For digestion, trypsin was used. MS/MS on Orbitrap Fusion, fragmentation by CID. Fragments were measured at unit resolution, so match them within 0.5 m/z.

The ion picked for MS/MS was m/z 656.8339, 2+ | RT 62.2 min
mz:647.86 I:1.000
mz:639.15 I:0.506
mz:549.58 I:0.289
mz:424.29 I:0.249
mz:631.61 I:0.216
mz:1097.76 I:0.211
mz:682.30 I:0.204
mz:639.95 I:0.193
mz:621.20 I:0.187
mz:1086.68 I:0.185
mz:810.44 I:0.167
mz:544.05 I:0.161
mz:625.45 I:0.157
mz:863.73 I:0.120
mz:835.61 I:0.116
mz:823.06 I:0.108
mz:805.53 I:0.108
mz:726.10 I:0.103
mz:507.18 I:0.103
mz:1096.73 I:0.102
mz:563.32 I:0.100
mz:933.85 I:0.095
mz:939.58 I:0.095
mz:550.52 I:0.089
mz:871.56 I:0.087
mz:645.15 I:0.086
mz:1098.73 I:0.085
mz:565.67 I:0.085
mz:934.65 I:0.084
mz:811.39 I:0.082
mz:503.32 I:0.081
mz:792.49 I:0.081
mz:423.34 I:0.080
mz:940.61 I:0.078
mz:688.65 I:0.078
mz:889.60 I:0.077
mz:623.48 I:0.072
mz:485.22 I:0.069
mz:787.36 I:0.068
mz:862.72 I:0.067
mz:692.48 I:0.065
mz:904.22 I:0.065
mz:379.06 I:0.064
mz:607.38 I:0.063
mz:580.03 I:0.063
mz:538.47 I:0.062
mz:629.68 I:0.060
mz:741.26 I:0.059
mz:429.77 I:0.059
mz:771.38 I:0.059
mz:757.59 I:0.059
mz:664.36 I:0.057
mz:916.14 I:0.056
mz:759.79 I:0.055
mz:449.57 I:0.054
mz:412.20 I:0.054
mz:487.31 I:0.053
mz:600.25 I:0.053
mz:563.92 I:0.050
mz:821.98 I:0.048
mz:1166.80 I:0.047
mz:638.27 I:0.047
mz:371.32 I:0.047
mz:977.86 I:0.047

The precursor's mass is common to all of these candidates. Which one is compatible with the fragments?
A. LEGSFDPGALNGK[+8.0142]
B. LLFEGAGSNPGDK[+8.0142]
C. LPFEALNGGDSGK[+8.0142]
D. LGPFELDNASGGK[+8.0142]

Candidate B: LLFEGAGSNPGDK[+8.0142].

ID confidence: confident
Explained peaks: precursor-H2O(2+) = 647.86, y4 = 424.29, b6 = 631.61, y7 = 682.30, y11 = 1086.68, y9 = 810.44, y11(2+) = 544.05, y6 = 625.45, y10 = 939.58, b9-H2O = 871.56, y9 M+1 = 811.39, b4 = 503.32, y9-H2O = 792.49, b7 = 688.65, b9 = 889.60, y6-H2O = 607.38, y5 = 538.47, b8-H2O = 757.59, y7-H2O = 664.36